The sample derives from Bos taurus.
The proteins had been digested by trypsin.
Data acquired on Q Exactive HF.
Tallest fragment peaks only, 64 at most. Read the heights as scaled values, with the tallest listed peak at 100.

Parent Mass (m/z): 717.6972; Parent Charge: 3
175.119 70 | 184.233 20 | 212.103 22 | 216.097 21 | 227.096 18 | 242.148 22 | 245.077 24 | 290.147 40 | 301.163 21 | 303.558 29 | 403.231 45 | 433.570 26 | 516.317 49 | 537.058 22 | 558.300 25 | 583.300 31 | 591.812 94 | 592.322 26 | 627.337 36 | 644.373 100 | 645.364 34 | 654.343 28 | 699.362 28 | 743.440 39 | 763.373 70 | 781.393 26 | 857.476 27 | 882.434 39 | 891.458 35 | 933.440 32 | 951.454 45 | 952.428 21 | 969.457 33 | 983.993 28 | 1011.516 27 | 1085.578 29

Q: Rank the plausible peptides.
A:
#1 DSLGAHSITSPGGNNVQLIDR - 99%

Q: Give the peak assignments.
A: 644.37 is y5+ | 591.81 is y11++ | 175.12 is y1+ | 763.37 is b8-H2O+ | 516.32 is y4+ | 951.45 is b10-H2O+ | 403.23 is y3+ | 290.15 is y2+ | 743.44 is y6+ | 882.43 is b9+ | 627.34 is y5-NH3+ | 969.46 is b10+ | 583.30 is y11-NH3++ | 1085.58 is y10+ | 857.48 is y7+ | 1011.52 is y9-NH3+ | 781.39 is b8+ | 242.15 is int(QL) | 212.10 is int(PGG)